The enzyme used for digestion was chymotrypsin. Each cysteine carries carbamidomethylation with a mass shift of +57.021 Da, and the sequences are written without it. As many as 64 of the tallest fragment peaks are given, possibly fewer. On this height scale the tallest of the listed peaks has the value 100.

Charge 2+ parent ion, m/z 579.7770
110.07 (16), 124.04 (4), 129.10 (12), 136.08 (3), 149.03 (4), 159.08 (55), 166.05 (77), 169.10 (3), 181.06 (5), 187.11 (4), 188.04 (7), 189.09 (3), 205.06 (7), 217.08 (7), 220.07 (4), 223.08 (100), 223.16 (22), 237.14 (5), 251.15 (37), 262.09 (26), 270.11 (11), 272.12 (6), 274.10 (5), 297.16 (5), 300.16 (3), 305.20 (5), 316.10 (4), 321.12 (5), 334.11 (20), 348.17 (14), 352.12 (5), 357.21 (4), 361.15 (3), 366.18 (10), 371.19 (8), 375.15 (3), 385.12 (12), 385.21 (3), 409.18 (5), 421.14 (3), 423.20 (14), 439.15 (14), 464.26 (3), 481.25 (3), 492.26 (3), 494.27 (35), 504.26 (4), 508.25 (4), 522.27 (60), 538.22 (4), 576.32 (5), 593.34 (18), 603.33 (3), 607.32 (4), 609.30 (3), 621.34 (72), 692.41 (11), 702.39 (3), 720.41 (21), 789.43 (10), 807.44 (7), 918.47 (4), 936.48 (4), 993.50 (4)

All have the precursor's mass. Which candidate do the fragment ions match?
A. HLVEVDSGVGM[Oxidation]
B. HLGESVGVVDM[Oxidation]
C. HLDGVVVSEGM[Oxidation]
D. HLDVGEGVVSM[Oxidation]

Which one? C, HLDGVVVSEGM[Oxidation]. Matching the b and y ions to the spectrum gives 5 for A, 3 for B, 14 for C and 6 for D.

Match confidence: 99%
Assigned peaks:
- y1, 166.05
- y2, 223.08
- y3, 352.12
- y4, 439.15
- y5, 538.22
- b2, 251.15
- b3, 366.18
- b4, 423.20
- b5, 522.27
- b6, 621.34
- b7, 720.41
- b8, 807.44
- b9, 936.48
- b10, 993.50
- y2-CH4SO, 159.08
- y2-H2O, 205.06
- y3-H2O, 334.11
- y4-CH4SO, 375.15
- y4-H2O, 421.14
- b3-H2O, 348.17
- b5-H2O, 504.26
- b6-H2O, 603.33
- b7-H2O, 702.39
- b8-H2O, 789.43
- b9-H2O, 918.47
- a2, 223.16
- a5, 494.27
- a6, 593.34
- a7, 692.41
- VS-H2O internal, 169.10
- VS internal, 187.11
- SE-CO internal, 189.09
- SE internal, 217.08
- DGV internal, 272.12
- SEG internal, 274.10
- DGVV internal, 371.19
- LDGV internal, 385.21
- immonium H, 110.07